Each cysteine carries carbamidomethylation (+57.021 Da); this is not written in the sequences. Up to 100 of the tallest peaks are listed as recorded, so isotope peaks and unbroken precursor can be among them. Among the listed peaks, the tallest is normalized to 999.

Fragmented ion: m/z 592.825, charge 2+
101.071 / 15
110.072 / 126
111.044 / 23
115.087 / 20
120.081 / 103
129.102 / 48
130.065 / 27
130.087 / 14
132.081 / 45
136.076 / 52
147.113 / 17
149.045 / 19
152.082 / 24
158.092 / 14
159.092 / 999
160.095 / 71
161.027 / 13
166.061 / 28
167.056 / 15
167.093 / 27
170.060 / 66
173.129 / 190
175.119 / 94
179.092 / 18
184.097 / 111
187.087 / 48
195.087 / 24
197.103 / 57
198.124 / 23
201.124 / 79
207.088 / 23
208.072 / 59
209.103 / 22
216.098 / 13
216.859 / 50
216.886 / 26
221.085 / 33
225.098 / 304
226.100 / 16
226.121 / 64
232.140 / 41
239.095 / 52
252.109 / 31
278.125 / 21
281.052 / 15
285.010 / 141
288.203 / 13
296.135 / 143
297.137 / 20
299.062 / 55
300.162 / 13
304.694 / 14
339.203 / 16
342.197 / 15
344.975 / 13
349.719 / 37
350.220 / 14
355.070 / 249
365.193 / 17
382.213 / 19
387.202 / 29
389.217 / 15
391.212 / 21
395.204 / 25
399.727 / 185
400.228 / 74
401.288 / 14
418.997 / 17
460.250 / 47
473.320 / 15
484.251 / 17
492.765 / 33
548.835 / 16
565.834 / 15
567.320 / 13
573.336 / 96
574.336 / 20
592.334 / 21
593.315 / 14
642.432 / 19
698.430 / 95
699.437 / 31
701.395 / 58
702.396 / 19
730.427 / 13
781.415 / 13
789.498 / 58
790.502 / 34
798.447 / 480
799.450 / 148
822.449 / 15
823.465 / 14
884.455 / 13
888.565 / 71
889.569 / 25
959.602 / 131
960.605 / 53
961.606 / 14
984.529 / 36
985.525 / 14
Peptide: SLWPQIK[+100.0160]GR - confident, 99%
Theoretical neutral mass: 1183.6350 Da | Protein match: Delta-1-pyrroline-5-carboxylate dehydrogenase, mitochondrial (Aldh4a1, Q8CHT0) | Stretches of unproven order: S1-L2
Annotation: 101.071 imm. Q | 158.092 y1-NH3 | 159.092 imm. W | 160.095 imm. W 13C | 173.129 a2 | 175.119 y1 | 201.124 b2 | 232.140 y2 | 339.203 internal PQI | 387.202 b3 | 391.212 y6-NH3(2+) | 399.727 y6(2+) | 400.228 y6(2+) 13C | 460.250 y3 | 484.251 b4 | 492.765 y7(2+) | 573.336 y4 | 574.336 y4 13C | 701.395 y5 | 702.396 y5 13C | 781.415 y6-NH3 | 798.447 y6 | 799.450 y6 13C | 984.529 y7 | 985.525 y7 13C

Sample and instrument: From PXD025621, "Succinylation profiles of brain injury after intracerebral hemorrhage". Source organism: Mus musculus. Recorded for this sample: strain: C57BL/6; material: brain tissue; treatment: sham (saline injection); time: 3 days after surgery; extract: succinyllysine-enriched peptides. The sample was digested using trypsin. Precursors were fragmented using HCD; instrument: Q Exactive HF.